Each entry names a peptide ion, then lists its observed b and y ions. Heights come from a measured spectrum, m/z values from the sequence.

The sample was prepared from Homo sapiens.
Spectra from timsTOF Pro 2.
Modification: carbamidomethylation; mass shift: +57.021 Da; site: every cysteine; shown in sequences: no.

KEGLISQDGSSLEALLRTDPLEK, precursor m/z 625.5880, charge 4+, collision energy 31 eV
Mz=872.460 rel=1.00 annotation=y16++
Mz=541.334 rel=0.77 annotation=b5
Mz=814.946 rel=0.74 annotation=y15++
Mz=699.404 rel=0.54 annotation=y12++
Mz=786.436 rel=0.52 annotation=y14++
Mz=642.862 rel=0.52 annotation=y11++
Mz=628.366 rel=0.49 annotation=b6
Mz=871.452 rel=0.49 annotation=b8
Mz=258.145 rel=0.43 annotation=b2
Mz=428.250 rel=0.43 annotation=b4
Mz=742.920 rel=0.41 annotation=y13++
Mz=486.292 rel=0.40 annotation=y4
Mz=389.239 rel=0.39 annotation=y3
Mz=436.230 rel=0.38 annotation=b8++
Mz=271.171 rel=0.37 annotation=b5++
Mz=1007.526 rel=0.32 annotation=b19++
Mz=928.473 rel=0.31 annotation=b9
Mz=486.280 rel=0.30 annotation=y8++
Mz=1155.673 rel=0.29 annotation=y10
Mz=1102.537 rel=0.28 annotation=b11
Mz=578.340 rel=0.28 annotation=y10++
Mz=276.155 rel=0.27 annotation=y2
Mz=936.489 rel=0.26 annotation=y17++
Mz=1084.636 rel=0.20 annotation=y9
Mz=702.367 rel=0.17 annotation=y6
Mz=756.425 rel=0.16 annotation=b7
Mz=608.314 rel=0.15 annotation=b12++
Mz=1015.505 rel=0.09 annotation=b10
Mz=971.552 rel=0.03 annotation=y8

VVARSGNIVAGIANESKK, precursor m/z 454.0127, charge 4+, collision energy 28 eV
Mz=676.362 rel=1.00 annotation=y6
Mz=797.463 rel=0.44 annotation=b8
Mz=570.336 rel=0.44 annotation=b6
Mz=275.208 rel=0.44 annotation=y2
Mz=684.379 rel=0.43 annotation=b7
Mz=448.769 rel=0.41 annotation=b9++
Mz=395.227 rel=0.40 annotation=y7++
Mz=605.325 rel=0.39 annotation=y5
Mz=694.381 rel=0.36 annotation=y14++
Mz=423.738 rel=0.34 annotation=y8++
Mz=846.468 rel=0.30 annotation=y8
Mz=789.446 rel=0.28 annotation=y7
Mz=459.256 rel=0.28 annotation=y9++
Mz=917.505 rel=0.28 annotation=y9
Mz=362.240 rel=0.26 annotation=y3
Mz=896.531 rel=0.24 annotation=b9
Mz=491.282 rel=0.23 annotation=y4
Mz=1016.573 rel=0.22 annotation=y10
Mz=1024.590 rel=0.21 annotation=b11
Mz=772.431 rel=0.20 annotation=y15++

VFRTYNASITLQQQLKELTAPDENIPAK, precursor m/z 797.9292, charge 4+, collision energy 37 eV
Mz=883.452 rel=1.00 annotation=y8
Mz=442.230 rel=0.59 annotation=y8++
Mz=577.304 rel=0.52 annotation=b10++
Mz=939.468 rel=0.51 annotation=b8
Mz=470.238 rel=0.44 annotation=b8++
Mz=1011.044 rel=0.43 annotation=b17++
Mz=542.330 rel=0.40 annotation=y5
Mz=1067.586 rel=0.40 annotation=b18++
Mz=391.203 rel=0.38 annotation=b6++
Mz=954.489 rel=0.37 annotation=y9
Mz=477.748 rel=0.36 annotation=y9++
Mz=852.436 rel=0.36 annotation=b7
Mz=697.875 rel=0.34 annotation=b12++
Mz=526.780 rel=0.32 annotation=b9++
Mz=761.904 rel=0.32 annotation=b13++
Mz=825.934 rel=0.32 annotation=b14++
Mz=1118.110 rel=0.31 annotation=b19++
Mz=769.925 rel=0.30 annotation=y14++
Mz=1018.555 rel=0.29 annotation=y18++
Mz=1069.079 rel=0.28 annotation=y19++
Mz=633.846 rel=0.27 annotation=b11++
Mz=1266.684 rel=0.26 annotation=b11
Mz=1055.537 rel=0.26 annotation=y10
Mz=1261.677 rel=0.26 annotation=y23++
Mz=897.983 rel=0.26 annotation=y16++
Mz=1052.552 rel=0.26 annotation=b9
Mz=1297.663 rel=0.25 annotation=y12
Mz=403.245 rel=0.25 annotation=b3
Mz=786.399 rel=0.25 annotation=y7
Mz=667.356 rel=0.24 annotation=b5
Mz=1153.629 rel=0.24 annotation=b20++
Mz=713.383 rel=0.23 annotation=y13++
Mz=781.399 rel=0.23 annotation=b6
Mz=1538.842 rel=0.21 annotation=y14
Mz=1153.600 rel=0.20 annotation=b10
Mz=1125.621 rel=0.19 annotation=y20++
Mz=962.013 rel=0.17 annotation=y17++
Mz=1204.655 rel=0.16 annotation=y22++
Mz=946.523 rel=0.15 annotation=b16++
Mz=671.372 rel=0.14 annotation=y6
Mz=426.722 rel=0.14 annotation=b7++
Mz=1650.860 rel=0.13 annotation=b14
Mz=882.476 rel=0.13 annotation=b15++
Mz=1168.621 rel=0.08 annotation=y11
Mz=1522.801 rel=0.06 annotation=b13
Mz=1394.743 rel=0.02 annotation=b12

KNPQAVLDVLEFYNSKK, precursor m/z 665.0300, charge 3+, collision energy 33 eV
Mz=866.473 rel=1.00 annotation=b8
Mz=514.774 rel=0.69 annotation=y8++
Mz=751.446 rel=0.60 annotation=b7
Mz=393.711 rel=0.58 annotation=y6++
Mz=319.685 rel=0.57 annotation=b6++
Mz=875.972 rel=0.52 annotation=y15++
Mz=786.414 rel=0.48 annotation=y6
Mz=1028.541 rel=0.37 annotation=y8
Mz=476.283 rel=0.33 annotation=y4
Mz=604.338 rel=0.32 annotation=b11++
Mz=638.362 rel=0.28 annotation=b6
Mz=965.541 rel=0.26 annotation=b9
Mz=1207.668 rel=0.26 annotation=b11
Mz=1242.636 rel=0.23 annotation=y10
Mz=915.457 rel=0.21 annotation=y7
Mz=1355.721 rel=0.19 annotation=y11
Mz=539.294 rel=0.11 annotation=b5
Mz=1078.625 rel=0.04 annotation=b10

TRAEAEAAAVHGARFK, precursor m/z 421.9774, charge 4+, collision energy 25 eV
Mz=514.293 rel=1.00 annotation=y10++
Mz=658.315 rel=0.64 annotation=b6
Mz=458.236 rel=0.59 annotation=b4
Mz=529.273 rel=0.54 annotation=b5
Mz=443.256 rel=0.52 annotation=y8++
Mz=578.341 rel=0.51 annotation=y5
Mz=478.775 rel=0.32 annotation=y9++
Mz=715.400 rel=0.26 annotation=y6
Mz=814.468 rel=0.25 annotation=y7
Mz=450.282 rel=0.22 annotation=y3
Mz=358.204 rel=0.22 annotation=y6++
Mz=578.815 rel=0.22 annotation=y11++
Mz=258.156 rel=0.21 annotation=b2
Mz=800.390 rel=0.21 annotation=b8
Mz=614.333 rel=0.20 annotation=y12++
Mz=521.319 rel=0.18 annotation=y4
Mz=956.542 rel=0.17 annotation=y9
Mz=407.738 rel=0.17 annotation=y7++
Mz=729.353 rel=0.14 annotation=b7
Mz=885.505 rel=0.14 annotation=y8
Mz=970.495 rel=0.10 annotation=b10
Mz=329.193 rel=0.06 annotation=b3

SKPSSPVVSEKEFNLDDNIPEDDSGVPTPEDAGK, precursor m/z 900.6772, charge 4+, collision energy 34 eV
Mz=814.394 rel=1.00 annotation=y8
Mz=757.336 rel=0.48 annotation=y15++
Mz=407.701 rel=0.42 annotation=y8++
Mz=1044.018 rel=0.30 annotation=b19++
Mz=1344.120 rel=0.28 annotation=b25++
Mz=758.886 rel=0.28 annotation=b14++
Mz=930.455 rel=0.28 annotation=b17++
Mz=616.294 rel=0.26 annotation=y6
Mz=1272.093 rel=0.24 annotation=b23++
Mz=913.463 rel=0.21 annotation=y9
Mz=1172.543 rel=0.20 annotation=y12
Mz=1099.490 rel=0.19 annotation=y21++
Mz=1393.654 rel=0.19 annotation=b26++
Mz=1513.665 rel=0.17 annotation=y15
Mz=970.484 rel=0.17 annotation=y10
Mz=998.515 rel=0.16 annotation=b10
Mz=987.476 rel=0.15 annotation=b18++
Mz=1057.516 rel=0.15 annotation=y11
Mz=872.941 rel=0.12 annotation=b16++
Mz=815.428 rel=0.12 annotation=b15++
Mz=1416.613 rel=0.04 annotation=y14

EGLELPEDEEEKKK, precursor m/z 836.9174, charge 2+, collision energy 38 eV
Mz=1131.553 rel=1.00 annotation=y9
Mz=542.282 rel=0.85 annotation=b5
Mz=429.198 rel=0.70 annotation=b4
Mz=1244.637 rel=0.34 annotation=y10
Mz=1373.679 rel=0.22 annotation=y11
Mz=883.404 rel=0.22 annotation=b8
Mz=661.388 rel=0.20 annotation=y5
Mz=790.430 rel=0.20 annotation=y6
Mz=300.155 rel=0.18 annotation=b3
Mz=1012.447 rel=0.17 annotation=b9
Mz=275.208 rel=0.17 annotation=y2
Mz=1270.532 rel=0.17 annotation=b11
Mz=403.303 rel=0.16 annotation=y3
Mz=639.335 rel=0.15 annotation=b6
Mz=532.345 rel=0.13 annotation=y4
Mz=768.377 rel=0.11 annotation=b7
Mz=1141.490 rel=0.09 annotation=b10
Mz=1034.500 rel=0.08 annotation=y8
Mz=905.457 rel=0.08 annotation=y7
Mz=1526.722 rel=0.07 annotation=b13
Mz=1398.627 rel=0.02 annotation=b12

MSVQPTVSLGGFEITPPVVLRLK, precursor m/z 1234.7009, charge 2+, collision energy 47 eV
Mz=628.450 rel=1.00 annotation=y5
Mz=1057.535 rel=0.64 annotation=b11
Mz=921.624 rel=0.36 annotation=y8
Mz=1000.513 rel=0.34 annotation=b10
Mz=1547.777 rel=0.34 annotation=b15
Mz=1022.672 rel=0.33 annotation=y9
Mz=743.376 rel=0.13 annotation=b7

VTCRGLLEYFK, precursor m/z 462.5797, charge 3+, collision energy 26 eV
Mz=643.832 rel=1.00 annotation=y10++
Mz=593.308 rel=0.54 annotation=y9++
Mz=457.245 rel=0.44 annotation=y3
Mz=465.247 rel=0.20 annotation=b8++
Mz=294.181 rel=0.18 annotation=y2
Mz=699.371 rel=0.15 annotation=y5
Mz=517.255 rel=0.12 annotation=b4
Mz=586.287 rel=0.11 annotation=y4
Mz=812.455 rel=0.10 annotation=y6
Mz=687.361 rel=0.09 annotation=b6
Mz=800.445 rel=0.08 annotation=b7
Mz=574.277 rel=0.07 annotation=b5
Mz=929.487 rel=0.04 annotation=b8
Mz=869.477 rel=0.01 annotation=y7

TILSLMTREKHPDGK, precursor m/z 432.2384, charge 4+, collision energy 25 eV
Mz=699.862 rel=1.00 annotation=y12++
Mz=204.134 rel=0.62 annotation=y2
Mz=656.346 rel=0.62 annotation=y11++
Mz=599.803 rel=0.58 annotation=y10++
Mz=534.283 rel=0.58 annotation=y9++
Mz=483.759 rel=0.44 annotation=y8++
Mz=756.404 rel=0.37 annotation=y13++
Mz=416.214 rel=0.28 annotation=y4
Mz=553.273 rel=0.27 annotation=y5
Mz=681.368 rel=0.24 annotation=y6

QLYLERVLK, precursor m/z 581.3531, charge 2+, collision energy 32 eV
Mz=920.556 rel=1.00 annotation=y7
Mz=757.493 rel=0.66 annotation=y6
Mz=1033.641 rel=0.42 annotation=y8
Mz=644.409 rel=0.40 annotation=y5
Mz=242.150 rel=0.35 annotation=b2
Mz=515.366 rel=0.31 annotation=y4
Mz=1015.594 rel=0.29 annotation=b8
Mz=518.297 rel=0.25 annotation=b4
Mz=405.213 rel=0.24 annotation=b3
Mz=647.340 rel=0.09 annotation=b5
Mz=359.265 rel=0.04 annotation=y3
Mz=902.509 rel=0.03 annotation=b7